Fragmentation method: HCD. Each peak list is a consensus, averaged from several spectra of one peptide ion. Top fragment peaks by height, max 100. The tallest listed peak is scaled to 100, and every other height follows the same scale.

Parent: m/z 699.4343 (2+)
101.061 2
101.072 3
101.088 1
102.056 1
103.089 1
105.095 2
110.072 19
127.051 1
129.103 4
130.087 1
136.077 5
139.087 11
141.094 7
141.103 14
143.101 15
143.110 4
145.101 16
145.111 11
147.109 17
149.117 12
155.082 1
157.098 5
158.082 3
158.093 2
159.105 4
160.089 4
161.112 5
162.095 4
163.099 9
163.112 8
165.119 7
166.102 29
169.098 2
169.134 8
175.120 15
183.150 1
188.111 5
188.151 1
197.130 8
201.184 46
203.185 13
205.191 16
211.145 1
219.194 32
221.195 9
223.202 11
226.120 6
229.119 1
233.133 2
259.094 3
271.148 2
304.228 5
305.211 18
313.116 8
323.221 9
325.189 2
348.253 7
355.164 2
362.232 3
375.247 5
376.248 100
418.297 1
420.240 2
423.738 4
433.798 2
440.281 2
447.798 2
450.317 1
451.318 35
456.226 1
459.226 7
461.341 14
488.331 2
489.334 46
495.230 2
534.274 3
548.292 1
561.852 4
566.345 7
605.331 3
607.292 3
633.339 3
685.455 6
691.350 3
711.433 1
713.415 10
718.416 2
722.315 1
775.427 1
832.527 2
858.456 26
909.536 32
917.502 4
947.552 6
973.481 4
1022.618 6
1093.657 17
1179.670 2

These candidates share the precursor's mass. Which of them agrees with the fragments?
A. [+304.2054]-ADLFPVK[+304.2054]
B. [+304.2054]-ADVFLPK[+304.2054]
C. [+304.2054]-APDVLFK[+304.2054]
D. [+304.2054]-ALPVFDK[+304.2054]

D
How many b and y ions match? 4 for A, 4 for B, 4 for C and 10 for D.

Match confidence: secure
Annotated peaks: tag ion at 305.211; a1 at 348.253; b1 at 376.248; y1 at 451.318; int(PVFD) at 459.226; a2 at 461.341; b2 at 489.334; y2 at 566.345; b4 at 685.455; y3 at 713.415; b5 at 832.527; y5 at 909.536; b6 at 947.552; y6 at 1022.618